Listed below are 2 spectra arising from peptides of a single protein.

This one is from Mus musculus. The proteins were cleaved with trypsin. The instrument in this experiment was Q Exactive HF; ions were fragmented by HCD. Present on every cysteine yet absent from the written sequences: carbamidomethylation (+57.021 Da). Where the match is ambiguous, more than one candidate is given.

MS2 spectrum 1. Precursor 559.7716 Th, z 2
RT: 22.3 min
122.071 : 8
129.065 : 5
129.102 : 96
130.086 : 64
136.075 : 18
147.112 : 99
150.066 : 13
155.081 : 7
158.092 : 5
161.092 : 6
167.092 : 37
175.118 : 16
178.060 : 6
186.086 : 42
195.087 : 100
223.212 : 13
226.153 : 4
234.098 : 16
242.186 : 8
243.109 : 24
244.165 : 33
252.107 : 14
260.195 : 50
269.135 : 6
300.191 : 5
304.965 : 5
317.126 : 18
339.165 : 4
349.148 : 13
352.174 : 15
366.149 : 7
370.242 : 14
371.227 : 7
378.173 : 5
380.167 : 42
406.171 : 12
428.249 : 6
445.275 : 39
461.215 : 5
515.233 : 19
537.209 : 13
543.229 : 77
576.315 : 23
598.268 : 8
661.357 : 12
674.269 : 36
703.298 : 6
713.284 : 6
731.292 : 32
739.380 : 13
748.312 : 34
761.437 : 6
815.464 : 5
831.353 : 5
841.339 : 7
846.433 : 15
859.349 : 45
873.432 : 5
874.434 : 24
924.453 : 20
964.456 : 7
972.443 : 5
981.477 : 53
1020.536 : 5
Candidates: {"HGGQYMGQLK": "99%"}
Peaks accounted for: 147.112 [y1]; 260.195 [y2]; 445.275 [y4]; 576.315 [y5]; 739.380 [y6]; 924.453 [y8]; 981.477 [y9]; 195.087 [b2]; 252.107 [b3]; 380.167 [b4]; 543.229 [b5]; 674.269 [b6]; 731.292 [b7]; 366.149 [b7^2]; 859.349 [b8]; 129.102 [y1-H2O]; 130.086 [y1-NH3]; 242.186 [y2-H2O]; 370.242 [y3-H2O]; 371.227 [y3-NH3]; 428.249 [y4-NH3]; 964.456 [y9-NH3]; 234.098 [b3-H2O]; 713.284 [b7-H2O]; 841.339 [b8-H2O]; 167.092 [a2]; 352.174 [a4]; 515.233 [a5]; 703.298 [a7]; 831.353 [a8]; 158.092 [int(GQ-CO)]; 186.086 [int(GQ)]; 243.109 [int(GGQ)]; 317.126 [int(MGQ)]; 349.148 [int(GQY)]; 406.171 [int(GGQY)]; 136.075 [immonium Y]

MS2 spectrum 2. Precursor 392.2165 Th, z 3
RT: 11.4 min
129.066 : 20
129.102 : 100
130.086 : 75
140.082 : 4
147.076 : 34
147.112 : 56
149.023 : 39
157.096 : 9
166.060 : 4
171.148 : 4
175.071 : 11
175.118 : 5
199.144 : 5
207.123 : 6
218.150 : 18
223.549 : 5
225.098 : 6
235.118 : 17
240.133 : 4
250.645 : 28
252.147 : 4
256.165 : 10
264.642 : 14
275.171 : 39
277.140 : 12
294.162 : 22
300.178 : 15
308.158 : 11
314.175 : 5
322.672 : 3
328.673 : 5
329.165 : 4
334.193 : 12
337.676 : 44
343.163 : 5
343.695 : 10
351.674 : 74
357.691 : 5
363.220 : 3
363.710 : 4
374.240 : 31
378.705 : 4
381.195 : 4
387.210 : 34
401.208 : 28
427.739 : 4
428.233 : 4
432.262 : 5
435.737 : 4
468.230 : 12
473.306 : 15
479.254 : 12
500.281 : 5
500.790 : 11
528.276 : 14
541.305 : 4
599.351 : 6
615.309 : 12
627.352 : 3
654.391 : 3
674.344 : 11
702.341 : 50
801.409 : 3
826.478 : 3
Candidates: {"SSHRPHVVGAK": "99%"}
Peaks accounted for: 147.112 [y1]; 218.150 [y2]; 275.171 [y3]; 374.240 [y4]; 473.306 [y5]; 432.262 [y8^2]; 500.790 [y9^2]; 175.071 [b2]; 468.230 [b4]; 702.341 [b6]; 351.674 [b6^2]; 801.409 [b7]; 401.208 [b7^2]; 479.254 [b9^2]; 129.102 [y1-H2O]; 130.086 [y1-NH3]; 343.163 [b6-NH3^2]; 147.076 [a2]; 674.344 [a6]; 129.066 [int(GA)]; 157.096 [int(VG)]; 171.148 [int(VV-CO)]; 199.144 [int(VV)]; 207.123 [int(PH-CO)]; 225.098 [int(SH)]; 235.118 [int(PH)]; 256.165 [int(VVG)]; 381.195 [int(SHR)]; 528.276 [int(HRPH)]

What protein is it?
DNA topoisomerase 2-binding protein 1 (Topbp1, Q6ZQF0).